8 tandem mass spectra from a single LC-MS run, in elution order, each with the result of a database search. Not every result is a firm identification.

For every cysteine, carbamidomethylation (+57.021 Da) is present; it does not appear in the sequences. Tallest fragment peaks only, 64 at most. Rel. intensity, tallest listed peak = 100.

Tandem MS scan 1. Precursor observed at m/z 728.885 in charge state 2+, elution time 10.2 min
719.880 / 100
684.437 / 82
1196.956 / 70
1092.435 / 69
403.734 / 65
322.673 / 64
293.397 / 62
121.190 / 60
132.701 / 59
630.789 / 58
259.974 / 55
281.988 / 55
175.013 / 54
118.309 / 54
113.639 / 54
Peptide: EAADKEEPPSKKK
Probability correct: 0.60
Measured neutral mass: 1455.755 Da
Fragment ions:
y6: 684.437
parent-H2O²⁺: 719.880

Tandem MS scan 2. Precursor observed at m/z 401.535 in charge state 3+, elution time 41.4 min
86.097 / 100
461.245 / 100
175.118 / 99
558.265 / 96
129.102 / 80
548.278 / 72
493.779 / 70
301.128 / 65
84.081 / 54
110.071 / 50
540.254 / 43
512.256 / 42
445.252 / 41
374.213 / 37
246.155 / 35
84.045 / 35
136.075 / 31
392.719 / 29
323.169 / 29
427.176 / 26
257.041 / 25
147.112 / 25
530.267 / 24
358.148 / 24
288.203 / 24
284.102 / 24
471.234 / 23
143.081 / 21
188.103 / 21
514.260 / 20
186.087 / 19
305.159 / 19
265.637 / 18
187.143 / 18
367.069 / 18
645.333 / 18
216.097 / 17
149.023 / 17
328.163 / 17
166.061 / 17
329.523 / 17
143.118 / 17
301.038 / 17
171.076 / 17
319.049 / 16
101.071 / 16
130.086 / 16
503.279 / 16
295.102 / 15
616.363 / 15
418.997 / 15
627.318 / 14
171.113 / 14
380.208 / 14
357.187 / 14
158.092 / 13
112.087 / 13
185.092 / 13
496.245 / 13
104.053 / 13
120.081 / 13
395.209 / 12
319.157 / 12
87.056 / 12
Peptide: YHGLSPSSQAR
Probability correct: 0.99
Chemical formula: C51H79N17O17 | Measured neutral mass: 1201.583 Da
Fragment ions:
y1: 175.118
y2: 246.155
y3: 374.213
y4: 461.245
y5: 548.278
y6: 645.333
y6²⁺: 323.169
b2: 301.128
b3: 358.148
b4: 471.234
b5: 558.265
b6²⁺: 328.163
y1-NH3: 158.092
y3-NH3: 357.187
y5-H2O: 530.267
y5-H2O²⁺: 265.637
y6-H2O: 627.318
b5-H2O: 540.254
b6-H2O²⁺: 319.157
internal-GL-CO: 143.118
internal-GL: 171.113
internal-SP: 185.092
internal-SQ-CO: 188.103
internal-SQ: 216.097
imm Q-NH3: 84.045
imm L/I: 86.097
imm Q: 101.071
imm H: 110.071
imm R-NH3: 112.087
imm Y: 136.075

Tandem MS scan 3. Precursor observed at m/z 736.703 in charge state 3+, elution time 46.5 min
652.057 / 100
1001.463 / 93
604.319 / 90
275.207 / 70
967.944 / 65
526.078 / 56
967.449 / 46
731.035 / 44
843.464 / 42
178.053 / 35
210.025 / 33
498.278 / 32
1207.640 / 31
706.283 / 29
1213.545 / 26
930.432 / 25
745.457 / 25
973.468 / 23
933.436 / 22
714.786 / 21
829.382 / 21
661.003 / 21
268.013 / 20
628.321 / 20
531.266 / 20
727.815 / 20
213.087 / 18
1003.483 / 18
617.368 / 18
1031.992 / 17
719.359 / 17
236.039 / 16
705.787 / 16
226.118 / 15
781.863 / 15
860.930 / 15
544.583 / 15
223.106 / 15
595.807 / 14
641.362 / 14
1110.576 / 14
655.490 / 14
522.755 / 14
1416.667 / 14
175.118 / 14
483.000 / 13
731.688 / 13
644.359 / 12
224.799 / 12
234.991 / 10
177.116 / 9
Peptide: GGDGAVRSETAPDSYKVQDKK
Probability correct: 0.90
Chemical formula: C92H150N28O35 | Measured neutral mass: 2207.087 Da
Fragment ions:
y2: 275.207
y5: 617.368
y6: 745.457
y8²⁺: 498.278
y9: 1110.576
y10: 1207.640
y10²⁺: 604.319
b9: 829.382
b10: 930.432
b11: 1001.463
b13: 1213.545
b19²⁺: 967.449
y10-NH3²⁺: 595.807
a11: 973.468
parent-NH3³⁺: 731.035
b19²⁺ isotope: 967.944

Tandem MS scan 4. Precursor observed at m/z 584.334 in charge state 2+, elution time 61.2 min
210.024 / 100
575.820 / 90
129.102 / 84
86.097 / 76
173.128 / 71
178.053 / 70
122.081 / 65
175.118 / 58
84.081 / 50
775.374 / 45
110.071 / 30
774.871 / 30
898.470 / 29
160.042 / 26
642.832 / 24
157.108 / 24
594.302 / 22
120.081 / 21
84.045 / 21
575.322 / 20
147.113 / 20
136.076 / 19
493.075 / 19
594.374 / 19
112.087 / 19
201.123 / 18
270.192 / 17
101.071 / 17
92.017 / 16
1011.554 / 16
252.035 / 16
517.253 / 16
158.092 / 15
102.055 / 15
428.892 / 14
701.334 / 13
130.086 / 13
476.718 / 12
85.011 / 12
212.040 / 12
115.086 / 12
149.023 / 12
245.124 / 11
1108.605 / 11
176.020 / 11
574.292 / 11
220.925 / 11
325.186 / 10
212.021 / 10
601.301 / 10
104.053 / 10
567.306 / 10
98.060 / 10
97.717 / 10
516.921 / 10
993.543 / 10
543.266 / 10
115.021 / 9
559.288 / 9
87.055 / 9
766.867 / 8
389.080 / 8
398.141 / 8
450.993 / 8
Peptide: RLPNLPSQSR
Probability correct: 0.90
Chemical formula: C49H86N18O15 | Measured neutral mass: 1166.653 Da
Fragment ions:
y1: 175.118
y5: 574.292
y8: 898.470
y9: 1011.554
b2: 270.192
b5: 594.374
b9: 993.543
y1-H2O: 157.108
y1-NH3: 158.092
y2-NH3: 245.124
parent-H2O²⁺: 575.322
parent-NH3²⁺: 575.820
internal-LPN: 325.186
imm Q-NH3: 84.045
imm L/I: 86.097
imm N: 87.055
imm Q: 101.071
imm R-NH3: 112.087

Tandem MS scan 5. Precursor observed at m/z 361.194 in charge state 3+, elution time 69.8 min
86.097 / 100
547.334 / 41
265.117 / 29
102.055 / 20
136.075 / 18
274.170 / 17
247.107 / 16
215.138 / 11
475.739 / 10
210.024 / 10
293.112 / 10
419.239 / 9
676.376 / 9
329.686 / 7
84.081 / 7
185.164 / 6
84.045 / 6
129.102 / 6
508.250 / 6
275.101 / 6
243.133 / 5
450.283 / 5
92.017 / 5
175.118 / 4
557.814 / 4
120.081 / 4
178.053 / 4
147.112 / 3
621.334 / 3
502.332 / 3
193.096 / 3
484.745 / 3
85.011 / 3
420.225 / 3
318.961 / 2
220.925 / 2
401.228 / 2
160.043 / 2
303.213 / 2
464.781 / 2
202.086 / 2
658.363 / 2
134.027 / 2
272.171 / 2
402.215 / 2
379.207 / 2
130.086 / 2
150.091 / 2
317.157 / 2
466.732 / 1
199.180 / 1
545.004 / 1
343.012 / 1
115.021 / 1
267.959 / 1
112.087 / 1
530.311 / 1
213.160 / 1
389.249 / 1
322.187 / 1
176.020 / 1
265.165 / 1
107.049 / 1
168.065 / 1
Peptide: IEYEPFRK
Probability correct: 0.99
Chemical formula: C51H76N12O14 | Measured neutral mass: 1080.560 Da
Fragment ions:
y1: 147.112
y2: 303.213
y3: 450.283
y4: 547.334
y4²⁺: 274.170
y5: 676.376
y6²⁺: 420.225
y7²⁺: 484.745
b2: 243.133
y1-H2O: 129.102
y1-NH3: 130.086
y4-NH3: 530.311
y5-H2O: 658.363
y5-H2O²⁺: 329.686
y7-H2O²⁺: 475.739
a2: 215.138
internal-EY-CO: 265.117
internal-EY-H2O: 275.101
internal-EY: 293.112
internal-PFR: 401.228
imm E-H2O: 84.045
imm K-NH3: 84.081
imm L/I: 86.097
imm E: 102.055
imm R-NH3: 112.087
imm F: 120.081
imm Y: 136.075

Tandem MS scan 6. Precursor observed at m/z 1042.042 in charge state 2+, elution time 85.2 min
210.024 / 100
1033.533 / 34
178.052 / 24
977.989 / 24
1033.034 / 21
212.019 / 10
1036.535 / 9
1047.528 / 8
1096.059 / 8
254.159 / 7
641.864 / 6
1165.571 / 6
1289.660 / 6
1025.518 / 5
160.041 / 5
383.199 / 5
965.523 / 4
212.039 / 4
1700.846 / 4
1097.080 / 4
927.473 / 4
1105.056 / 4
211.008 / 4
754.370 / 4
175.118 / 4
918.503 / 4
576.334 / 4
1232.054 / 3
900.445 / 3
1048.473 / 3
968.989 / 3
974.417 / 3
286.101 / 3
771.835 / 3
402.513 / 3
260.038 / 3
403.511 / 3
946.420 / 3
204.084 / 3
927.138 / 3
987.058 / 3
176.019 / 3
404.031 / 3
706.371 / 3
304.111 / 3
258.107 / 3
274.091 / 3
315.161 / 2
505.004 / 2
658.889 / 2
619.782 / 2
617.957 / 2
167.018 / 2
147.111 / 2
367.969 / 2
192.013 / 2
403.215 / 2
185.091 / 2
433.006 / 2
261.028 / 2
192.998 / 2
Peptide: RPEPVQTLDEARDGVSSVK
Probability correct: 0.90
Chemical formula: C87H147N27O32 | Measured neutral mass: 2082.069 Da
Fragment ions:
y1: 147.111
y6: 576.334
y9: 918.503
y10: 1047.528
y16: 1700.846
b2: 254.159
b3: 383.199
b9: 1036.535
b10: 1165.571
b13²⁺: 754.370
b18²⁺: 968.989
y4-NH3: 403.215
parent-H2O²⁺: 1033.034
parent-NH3²⁺: 1033.533

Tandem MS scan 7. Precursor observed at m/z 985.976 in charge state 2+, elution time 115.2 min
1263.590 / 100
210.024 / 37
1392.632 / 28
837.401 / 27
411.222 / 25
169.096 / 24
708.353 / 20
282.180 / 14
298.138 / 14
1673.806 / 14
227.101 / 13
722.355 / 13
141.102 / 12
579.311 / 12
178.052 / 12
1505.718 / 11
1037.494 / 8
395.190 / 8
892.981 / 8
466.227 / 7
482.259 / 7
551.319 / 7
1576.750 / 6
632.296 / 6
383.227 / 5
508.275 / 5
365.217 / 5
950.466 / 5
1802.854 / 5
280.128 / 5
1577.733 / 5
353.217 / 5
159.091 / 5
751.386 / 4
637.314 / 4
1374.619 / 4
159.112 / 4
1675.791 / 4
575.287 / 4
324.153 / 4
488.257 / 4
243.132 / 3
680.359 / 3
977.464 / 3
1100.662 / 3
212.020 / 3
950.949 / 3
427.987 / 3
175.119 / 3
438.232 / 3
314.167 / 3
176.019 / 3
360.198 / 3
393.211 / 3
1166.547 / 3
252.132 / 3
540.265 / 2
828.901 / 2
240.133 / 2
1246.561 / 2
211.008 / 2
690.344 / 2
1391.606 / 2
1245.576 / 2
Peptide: APEPALEPESLDFSGAGQR
Probability correct: 0.99
Chemical formula: C85H131N23O31 | Measured neutral mass: 1969.937 Da
Fragment ions:
y1: 175.119
y3: 360.198
y5: 488.257
y6: 575.287
y7: 722.355
y9: 950.466
y10: 1037.494
y11: 1166.547
y12: 1263.590
y12²⁺: 632.296
y13: 1392.632
y14: 1505.718
y15: 1576.750
y16: 1673.806
y17: 1802.854
b2: 169.096
b3: 298.138
b4: 395.190
b5: 466.227
b6: 579.311
b7: 708.353
y12-H2O: 1245.576
y12-NH3: 1246.561
y13-H2O: 1374.619
y16-NH3²⁺: 828.901
b3-H2O: 280.128
b7-H2O: 690.344
a2: 141.102
a5: 438.232
a6: 551.319
a7: 680.359
parent-NH3²⁺: 977.464
internal-PE: 227.101
internal-LE: 243.132
internal-PAL: 282.180
internal-ALE: 314.167
internal-PEP: 324.153
internal-EPAL: 411.222
internal-PEPAL: 508.275
internal-PEPALE: 637.314

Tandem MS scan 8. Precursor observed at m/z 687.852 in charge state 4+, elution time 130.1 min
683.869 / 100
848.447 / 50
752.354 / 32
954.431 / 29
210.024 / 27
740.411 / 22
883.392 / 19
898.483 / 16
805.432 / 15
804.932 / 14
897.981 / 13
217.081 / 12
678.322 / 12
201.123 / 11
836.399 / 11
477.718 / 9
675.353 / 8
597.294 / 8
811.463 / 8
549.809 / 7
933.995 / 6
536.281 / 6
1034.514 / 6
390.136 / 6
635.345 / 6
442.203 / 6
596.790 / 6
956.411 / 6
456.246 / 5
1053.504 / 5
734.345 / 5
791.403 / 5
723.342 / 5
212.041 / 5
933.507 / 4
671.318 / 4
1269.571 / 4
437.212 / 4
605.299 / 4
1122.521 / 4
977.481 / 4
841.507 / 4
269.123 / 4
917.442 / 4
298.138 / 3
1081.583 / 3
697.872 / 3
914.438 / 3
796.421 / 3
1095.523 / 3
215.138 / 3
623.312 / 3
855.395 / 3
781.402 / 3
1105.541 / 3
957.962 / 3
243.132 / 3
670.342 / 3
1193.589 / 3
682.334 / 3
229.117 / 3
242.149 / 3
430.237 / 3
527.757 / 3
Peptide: HGLEVSEMAVSELPGNPNAVWTVRR
Probability correct: 0.99
Chemical formula: C119H190N36O37S | Measured neutral mass: 2747.379 Da
Fragment ions:
y9²⁺: 549.809
y11²⁺: 635.345
y12²⁺: 683.869
y12³⁺: 456.246
y13²⁺: 740.411
y14²⁺: 804.932
y15²⁺: 848.447
y16²⁺: 897.981
y17²⁺: 933.507
b4: 437.212
b5: 536.281
b6: 623.312
b7: 752.354
b8: 883.392
b8²⁺: 442.203
b9: 954.431
b9²⁺: 477.718
b10: 1053.504
b12: 1269.571
y9-NH3: 1081.583
y12-NH3²⁺: 675.353
y14-NH3²⁺: 796.421
b6-H2O: 605.299
b7-H2O: 734.345
b11-H2O: 1122.521
b19-H2O²⁺: 957.962
a8: 855.395
internal-TV: 201.123
internal-LE-CO: 215.138
internal-SE: 217.081
internal-EV: 229.117
internal-LE: 243.132
internal-PGN: 269.123
y14²⁺ isotope: 805.432
y16²⁺ isotope: 898.483

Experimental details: The study's record names Homo sapiens and Mus musculus. Proteins were proteolysed with trypsin. Note that the instrument was Q Exactive.